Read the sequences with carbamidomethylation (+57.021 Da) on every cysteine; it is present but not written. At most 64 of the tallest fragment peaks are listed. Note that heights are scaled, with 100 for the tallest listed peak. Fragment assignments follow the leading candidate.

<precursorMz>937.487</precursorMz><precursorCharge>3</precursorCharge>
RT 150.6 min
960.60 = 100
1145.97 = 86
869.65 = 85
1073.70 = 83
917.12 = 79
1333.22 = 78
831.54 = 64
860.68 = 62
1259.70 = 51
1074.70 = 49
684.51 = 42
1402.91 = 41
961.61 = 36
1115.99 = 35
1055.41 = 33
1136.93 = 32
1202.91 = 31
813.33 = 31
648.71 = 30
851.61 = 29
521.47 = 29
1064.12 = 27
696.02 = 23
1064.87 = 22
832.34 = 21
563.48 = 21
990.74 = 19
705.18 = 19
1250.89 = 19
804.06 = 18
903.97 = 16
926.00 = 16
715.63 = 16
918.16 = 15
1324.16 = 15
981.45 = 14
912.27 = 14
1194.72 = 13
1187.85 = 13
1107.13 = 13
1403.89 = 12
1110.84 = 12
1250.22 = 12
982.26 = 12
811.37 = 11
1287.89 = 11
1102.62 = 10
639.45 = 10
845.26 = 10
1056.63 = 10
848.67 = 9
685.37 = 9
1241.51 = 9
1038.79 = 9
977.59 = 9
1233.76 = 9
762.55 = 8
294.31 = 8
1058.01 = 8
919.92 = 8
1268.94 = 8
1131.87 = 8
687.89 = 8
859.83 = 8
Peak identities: [(294.31, "y2"), (521.47, "y4"), (563.48, "b6-H2O"), (639.45, "b13-H2O 2+"), (648.71, "b13 2+"), (684.51, "y5"), (685.37, "y5 isotope"), (696.02, "b14-H2O 2+"), (705.18, "b14 2+"), (762.55, "b15 2+"), (804.06, "b16-H2O 2+"), (813.33, "b16 2+"), (831.54, "y6"), (860.68, "b17-H2O 2+"), (869.65, "b17 2+"), (917.12, "b18-H2O 2+"), (926.00, "b18 2+"), (960.60, "y7"), (961.61, "y7 isotope"), (977.59, "b10-H2O"), (990.74, "b19 2+"), (1058.01, "y18-H2O 2+"), (1064.12, "b20 2+"), (1073.70, "y8"), (1074.70, "y8 isotope"), (1115.99, "y19 2+"), (1136.93, "b21-H2O 2+"), (1145.97, "b21 2+"), (1202.91, "b22 2+"), (1250.22, "b23-H2O 2+"), (1287.89, "y10"), (1402.91, "y11"), (1403.89, "y11 isotope")]
Rank 1: AVHSSVPFIGDNAIDTLLEFYNLFK - confident
Modified residues: none | Elemental formula: C132H196N30O38 | Monoisotopic mass: 2809.4327 Da | Explained intensity: 69% | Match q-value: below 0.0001 | Protein: Probable succinyl-diaminopimelate desuccinylase (NWMN_1929, A0A0H3K9H0)

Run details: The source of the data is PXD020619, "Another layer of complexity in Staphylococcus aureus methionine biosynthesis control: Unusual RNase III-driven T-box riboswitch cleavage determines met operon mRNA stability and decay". Species sampled: Staphylococcus aureus subsp. aureus str. Newman. The study examines how a T-box riboswitch and RNase III/RNase J-mediated RNA decay control the methionine biosynthesis operon metICFE-mdh in Staphylococcus aureus. For proteomics, bacteria grown in chemically defined medium without methionine were given methionine and sampled over time, both for label-free protein quantification and for protein half-life determination by a SILAC-style heavy/light arginine and lysine medium switch. Proteins were subjected to digestion with trypsin. Fragmented using CID. Low-resolution MS/MS; allow 0.5 m/z on fragment masses.